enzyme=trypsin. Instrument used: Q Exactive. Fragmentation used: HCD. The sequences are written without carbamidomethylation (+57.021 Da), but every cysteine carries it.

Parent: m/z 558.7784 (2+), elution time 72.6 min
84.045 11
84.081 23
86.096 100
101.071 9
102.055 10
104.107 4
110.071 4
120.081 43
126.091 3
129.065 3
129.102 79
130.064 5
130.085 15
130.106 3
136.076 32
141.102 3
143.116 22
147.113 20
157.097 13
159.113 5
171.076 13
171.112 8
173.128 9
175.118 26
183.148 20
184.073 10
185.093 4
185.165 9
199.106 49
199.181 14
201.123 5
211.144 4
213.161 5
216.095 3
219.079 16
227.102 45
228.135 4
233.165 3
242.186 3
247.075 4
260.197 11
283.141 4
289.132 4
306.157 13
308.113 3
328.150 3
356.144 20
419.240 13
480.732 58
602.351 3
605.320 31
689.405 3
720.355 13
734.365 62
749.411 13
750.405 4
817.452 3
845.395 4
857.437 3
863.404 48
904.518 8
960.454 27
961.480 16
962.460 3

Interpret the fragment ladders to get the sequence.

The precursor at m/z 558.7784 with charge 2+ has a neutral mass of 1115.542 Da.

We read the y series from the C-terminus, starting from water plus a proton (19.018):
y1 175.118: +156.100 = R
y2 306.157: +131.039 = M
y3 419.240: +113.083 = L/I
y4 605.320: +186.080 = W
y5 734.365: +129.045 = E
y6 863.404: +129.039 = E
y7 960.454: +97.050 = P
Between the last y ion and the whole peptide (MH+): 156.10 = possibly R, or G + V (order not shown)

From these steps alone: <gap 156.10>PEEWLMR. L stands for leucine or isoleucine, which have the same mass.

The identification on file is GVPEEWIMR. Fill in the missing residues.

156.10 Da is GV, whose residues add up to 156.090.
Peptide mass: 1115.543 Da (calculated).

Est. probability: 0.99
Annotation: y1 = 175.118, y2 = 306.157, y3 = 419.240, y4 = 605.320, y5 = 734.365, y6 = 863.404, y7 = 960.454, y7^2 = 480.732, b2 = 157.097, y2-17 = 289.132, y6-18 = 845.395, a2 = 129.102, int. PE-28 = 199.106, int. PE = 227.102, int. PEE = 356.144, imm(E-18) = 84.045, imm(L/I) = 86.096, imm(E) = 102.055, a2+i = 130.106